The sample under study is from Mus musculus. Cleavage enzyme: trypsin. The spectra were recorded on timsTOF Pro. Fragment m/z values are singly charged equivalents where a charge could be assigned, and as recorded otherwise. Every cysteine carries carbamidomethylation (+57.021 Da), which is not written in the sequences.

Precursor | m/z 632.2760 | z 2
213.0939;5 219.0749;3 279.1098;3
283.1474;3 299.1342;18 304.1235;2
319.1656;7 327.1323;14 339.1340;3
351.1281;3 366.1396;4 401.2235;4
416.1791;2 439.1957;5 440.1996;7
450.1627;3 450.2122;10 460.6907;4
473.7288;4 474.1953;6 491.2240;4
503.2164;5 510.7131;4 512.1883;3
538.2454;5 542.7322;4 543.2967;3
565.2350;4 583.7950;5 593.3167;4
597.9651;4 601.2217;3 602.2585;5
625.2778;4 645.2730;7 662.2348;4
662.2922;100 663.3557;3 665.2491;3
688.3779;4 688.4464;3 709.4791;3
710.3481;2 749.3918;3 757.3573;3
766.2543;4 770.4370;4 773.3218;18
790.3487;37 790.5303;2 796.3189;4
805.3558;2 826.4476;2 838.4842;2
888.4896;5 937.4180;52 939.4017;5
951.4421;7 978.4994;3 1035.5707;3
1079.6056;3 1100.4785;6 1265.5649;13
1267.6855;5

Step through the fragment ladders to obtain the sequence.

Given a precursor m/z of 632.2760 and a charge of 2+, the neutral mass equals 1262.537 Da.

y-ion series, C-terminus onward, starting at 19.018 (water plus a proton):
y ion 450.2122: +431.1944 = a gap (residues unknown)
y ion 565.2350: +115.0228 = D
y ion 662.2922: +97.0572 = P
y ion 790.3487: +128.0565 = Q
y ion 937.4180: +147.0693 = F
y ion 1100.4785: +163.0605 = Y
Beyond the last y ion, up to the whole peptide (MH+): 163.07 = Y

b ladder (N-terminus first), start = proton (1.007):
b2 327.1323: +326.1250 = tentatively Y + Y
b3 474.1953: +147.0630 = F
b4 602.2585: +128.0632 = Q

Combined: YYFQPD[431.1944 Da]. These steps give only the mass of each gap.

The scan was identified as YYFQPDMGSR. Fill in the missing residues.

431.1944: MGSR, 431.195 by calculation
Calculated mass 1262.539 Da; observed 1262.537 Da.

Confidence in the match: secure, 99%
Fragment ions:
299.1342	a(2)
327.1323	b(2)
439.1957	int. YFQ
450.2122	y(4)
474.1953	b(3)
565.2350	y(5)
602.2585	b(4)
645.2730	y(6)-NH3
662.2922	y(6)
773.3218	y(7)-NH3
790.3487	y(7)
796.3189	b(6)-H2O
937.4180	y(8)
1100.4785	y(9)